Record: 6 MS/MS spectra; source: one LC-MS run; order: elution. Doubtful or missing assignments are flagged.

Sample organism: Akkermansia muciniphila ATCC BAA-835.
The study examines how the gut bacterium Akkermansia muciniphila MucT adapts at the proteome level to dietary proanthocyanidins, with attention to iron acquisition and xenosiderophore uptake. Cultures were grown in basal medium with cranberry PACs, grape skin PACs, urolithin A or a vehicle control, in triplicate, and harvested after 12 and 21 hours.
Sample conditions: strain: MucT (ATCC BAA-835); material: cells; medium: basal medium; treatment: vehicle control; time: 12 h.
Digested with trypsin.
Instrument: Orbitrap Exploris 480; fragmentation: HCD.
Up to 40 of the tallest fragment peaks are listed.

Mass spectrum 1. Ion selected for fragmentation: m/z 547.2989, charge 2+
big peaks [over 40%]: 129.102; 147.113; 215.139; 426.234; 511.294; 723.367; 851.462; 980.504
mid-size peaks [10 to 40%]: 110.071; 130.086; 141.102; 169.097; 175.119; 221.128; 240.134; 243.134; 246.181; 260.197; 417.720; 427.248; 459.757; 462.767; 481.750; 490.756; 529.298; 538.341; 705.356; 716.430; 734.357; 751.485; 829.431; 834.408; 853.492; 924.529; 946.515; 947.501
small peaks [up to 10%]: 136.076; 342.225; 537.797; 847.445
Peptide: none found
Observed mass: 1092.583 Da

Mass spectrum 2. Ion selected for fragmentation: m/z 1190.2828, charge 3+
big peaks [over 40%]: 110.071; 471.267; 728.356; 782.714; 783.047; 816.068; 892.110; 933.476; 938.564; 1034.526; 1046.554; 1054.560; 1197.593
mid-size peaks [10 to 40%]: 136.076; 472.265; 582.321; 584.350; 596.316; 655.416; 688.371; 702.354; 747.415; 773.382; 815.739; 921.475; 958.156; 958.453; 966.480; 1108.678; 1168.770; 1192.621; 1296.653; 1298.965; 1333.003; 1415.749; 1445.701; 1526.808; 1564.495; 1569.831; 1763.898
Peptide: no confident match
Observed mass: 3567.827 Da

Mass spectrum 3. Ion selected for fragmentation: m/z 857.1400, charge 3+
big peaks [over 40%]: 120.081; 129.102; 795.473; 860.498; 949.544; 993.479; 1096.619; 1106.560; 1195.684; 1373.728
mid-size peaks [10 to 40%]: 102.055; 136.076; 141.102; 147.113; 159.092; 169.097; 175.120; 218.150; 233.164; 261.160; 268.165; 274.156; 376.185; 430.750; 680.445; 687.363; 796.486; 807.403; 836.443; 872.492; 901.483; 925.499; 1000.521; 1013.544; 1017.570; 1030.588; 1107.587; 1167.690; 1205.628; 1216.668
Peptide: unknown
Observed mass: 2568.398 Da

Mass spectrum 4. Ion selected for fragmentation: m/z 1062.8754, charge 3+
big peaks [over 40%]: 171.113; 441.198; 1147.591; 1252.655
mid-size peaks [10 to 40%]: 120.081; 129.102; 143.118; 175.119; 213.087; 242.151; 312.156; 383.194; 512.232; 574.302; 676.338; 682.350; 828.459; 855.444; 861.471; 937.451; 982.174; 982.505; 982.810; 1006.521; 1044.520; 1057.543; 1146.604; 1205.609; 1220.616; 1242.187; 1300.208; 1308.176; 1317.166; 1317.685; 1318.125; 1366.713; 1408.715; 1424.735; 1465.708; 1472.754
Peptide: no reliable match
Observed mass: 3185.604 Da

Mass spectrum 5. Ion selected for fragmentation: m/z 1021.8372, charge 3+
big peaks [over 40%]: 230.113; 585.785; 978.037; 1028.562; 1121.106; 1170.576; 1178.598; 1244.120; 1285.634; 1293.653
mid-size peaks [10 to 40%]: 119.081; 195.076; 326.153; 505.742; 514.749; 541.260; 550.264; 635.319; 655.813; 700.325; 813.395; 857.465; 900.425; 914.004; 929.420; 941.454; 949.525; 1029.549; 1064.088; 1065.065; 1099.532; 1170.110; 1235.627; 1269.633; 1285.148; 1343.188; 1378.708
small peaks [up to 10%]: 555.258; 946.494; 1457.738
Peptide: not identified
Observed mass: 3062.490 Da

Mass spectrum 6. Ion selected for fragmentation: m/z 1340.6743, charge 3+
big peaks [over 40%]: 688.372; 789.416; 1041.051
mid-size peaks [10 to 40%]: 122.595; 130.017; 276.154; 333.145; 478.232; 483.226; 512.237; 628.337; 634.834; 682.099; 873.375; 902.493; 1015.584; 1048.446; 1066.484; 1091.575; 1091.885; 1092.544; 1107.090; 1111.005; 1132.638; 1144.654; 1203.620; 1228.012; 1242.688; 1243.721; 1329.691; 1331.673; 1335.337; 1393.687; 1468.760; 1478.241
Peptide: unknown
Observed mass: 4019.001 Da